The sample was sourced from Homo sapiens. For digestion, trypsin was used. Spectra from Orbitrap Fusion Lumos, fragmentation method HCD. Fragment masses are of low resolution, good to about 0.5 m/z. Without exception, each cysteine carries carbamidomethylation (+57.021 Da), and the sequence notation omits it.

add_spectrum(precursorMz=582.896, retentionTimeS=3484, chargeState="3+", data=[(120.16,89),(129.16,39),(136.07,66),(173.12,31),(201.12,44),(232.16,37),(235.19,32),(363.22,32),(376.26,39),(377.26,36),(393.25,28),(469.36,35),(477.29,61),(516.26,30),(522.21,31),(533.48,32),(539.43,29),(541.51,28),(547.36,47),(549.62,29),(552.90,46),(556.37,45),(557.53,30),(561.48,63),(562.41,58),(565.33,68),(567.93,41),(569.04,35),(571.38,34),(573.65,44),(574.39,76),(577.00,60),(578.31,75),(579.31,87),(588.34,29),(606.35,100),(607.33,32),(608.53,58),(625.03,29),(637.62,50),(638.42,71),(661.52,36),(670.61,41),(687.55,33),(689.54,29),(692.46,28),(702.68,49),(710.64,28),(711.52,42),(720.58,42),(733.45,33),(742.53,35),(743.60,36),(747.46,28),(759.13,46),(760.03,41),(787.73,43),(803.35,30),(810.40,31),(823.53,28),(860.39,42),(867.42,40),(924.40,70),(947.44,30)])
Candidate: MGGM[Oxidation]EGPFGGGM[Oxidation]ENMGR
ID confidence: toss-up
Other candidates: M[Oxidation]GGMEGPFGGGM[Oxidation]ENMGR [toss-up]
The peaks do not settle the modification site.
Neutral mass: 1745.666 Da
Explained peaks under the best match: y5 (606.35), immonium F (120.16), b6 (579.31), y9 (924.40), y4 (477.29), parent-H2O^3 (577.00), y8 (867.42), y2 (232.16), b10^2 (469.36), b12^2 (571.38), y5 M+1 (607.33), y3 (363.22), b5 (522.21), y7 (810.40), y5-H2O (588.34), b8 (823.53), b4 (393.25)